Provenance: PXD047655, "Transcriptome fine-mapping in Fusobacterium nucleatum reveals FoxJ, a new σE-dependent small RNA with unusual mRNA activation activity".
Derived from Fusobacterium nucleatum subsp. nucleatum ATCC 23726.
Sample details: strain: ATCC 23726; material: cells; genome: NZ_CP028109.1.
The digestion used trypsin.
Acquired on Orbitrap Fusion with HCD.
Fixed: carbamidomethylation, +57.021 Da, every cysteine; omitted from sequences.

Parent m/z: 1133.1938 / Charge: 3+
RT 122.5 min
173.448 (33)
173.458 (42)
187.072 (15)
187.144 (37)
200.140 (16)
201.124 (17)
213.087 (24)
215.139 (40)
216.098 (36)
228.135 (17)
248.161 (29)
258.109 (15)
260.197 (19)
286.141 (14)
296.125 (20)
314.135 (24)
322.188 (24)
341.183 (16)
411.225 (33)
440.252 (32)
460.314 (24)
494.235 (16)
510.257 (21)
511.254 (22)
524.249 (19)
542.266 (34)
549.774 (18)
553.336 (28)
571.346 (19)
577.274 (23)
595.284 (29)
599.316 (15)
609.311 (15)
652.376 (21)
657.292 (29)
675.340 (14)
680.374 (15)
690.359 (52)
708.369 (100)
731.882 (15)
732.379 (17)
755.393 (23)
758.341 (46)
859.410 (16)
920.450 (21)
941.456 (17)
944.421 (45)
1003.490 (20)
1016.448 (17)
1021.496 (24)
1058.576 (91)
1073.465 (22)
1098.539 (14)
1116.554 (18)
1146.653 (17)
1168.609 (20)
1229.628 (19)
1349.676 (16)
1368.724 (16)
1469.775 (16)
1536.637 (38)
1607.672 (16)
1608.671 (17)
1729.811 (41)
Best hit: ALHGDTIPDTLTNLADAAAGENYEWTDMYTK
Match probability: 0.99
Other contenders: -
Modified residues: none | Calculated mass: 3396.5456 Da | Precursor mass error: +4.1 ppm | Backbone bonds with an ion: 17 of 30 | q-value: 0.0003 | Neutral mass: 3396.560 Da | Residues whose order the peaks leave open: A1-H3, G4-D5, P8-D9, L11-N13, A15-A18, G20-Y23, T30-K31
Peak annotations:
248.161  y2
411.225  y3
542.266  y4
657.292  y5
758.341  y6
944.421  y7
1073.465  y8
1536.637  y12
1607.672  y13
322.188  b3
494.235  b5
595.284  b6
708.369  b7
920.450  b9
1021.496  b10
511.254  b10²⁺
1349.676  b13
675.340  b13²⁺
731.882  b14²⁺
1016.448  y18-NH3²⁺
577.274  b6-H2O
690.359  b7-H2O
1003.490  b10-H2O
609.311  b12-H2O²⁺
680.374  a7
187.072  int AD
187.144  int TI-CO
200.140  int NL-CO
213.087  int PD
215.139  int TI
216.098  int TN
228.135  int NL
258.109  int ADA
296.125  int PDT-H2O
314.135  int PDT
732.379  b14²⁺ M+1
1608.671  y13 M+1